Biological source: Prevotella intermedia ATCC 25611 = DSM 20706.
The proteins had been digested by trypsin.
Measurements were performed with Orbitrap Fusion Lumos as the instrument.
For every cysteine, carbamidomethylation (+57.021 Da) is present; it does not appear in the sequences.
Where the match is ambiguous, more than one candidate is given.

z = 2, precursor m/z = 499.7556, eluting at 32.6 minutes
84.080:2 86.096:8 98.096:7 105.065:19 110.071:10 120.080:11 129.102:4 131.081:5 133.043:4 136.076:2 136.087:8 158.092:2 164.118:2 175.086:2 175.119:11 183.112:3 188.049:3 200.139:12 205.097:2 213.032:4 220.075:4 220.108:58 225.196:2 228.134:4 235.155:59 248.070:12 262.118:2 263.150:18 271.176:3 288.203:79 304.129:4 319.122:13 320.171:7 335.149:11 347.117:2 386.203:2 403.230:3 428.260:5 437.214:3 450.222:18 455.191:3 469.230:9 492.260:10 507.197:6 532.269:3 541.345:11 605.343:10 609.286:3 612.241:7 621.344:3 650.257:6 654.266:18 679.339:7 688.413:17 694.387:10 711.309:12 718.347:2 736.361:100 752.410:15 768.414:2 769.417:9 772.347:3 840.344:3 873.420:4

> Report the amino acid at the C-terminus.
Arginine, i.e. R.

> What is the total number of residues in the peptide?
The peptide is 8 residues long.

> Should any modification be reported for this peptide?
Yes, the peptide bears an acetaldehyde adduct on the N-terminus.

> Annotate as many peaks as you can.
y6 736.361; y2 288.203; a2 235.155; b2 263.150; b6 711.309; F immonium 120.080; y1 175.119; H immonium 110.071; L/I immonium 86.096; y5 679.339; b3 320.171; a1 98.096; y7 873.420; y2-NH3 271.176; y3 403.230; y4 532.269; y7^2+ 437.214; y1-NH3 158.092; internal GF 205.097; y6-H2O 718.347; y3-NH3 386.203

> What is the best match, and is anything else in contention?
[Delta:H(2)C(2)]-VHGFEDLR
Reliability: fairly confident, 85%

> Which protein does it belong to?
SusC/RagA family protein (CTM58_09530, A0A2M8TWG0), residues 464 to 471; number of other genes with the same peptide: 13.

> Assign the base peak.
Peak at m/z 736.361, assigned y6: the last 6 residues (GFEDLR), charge 1+.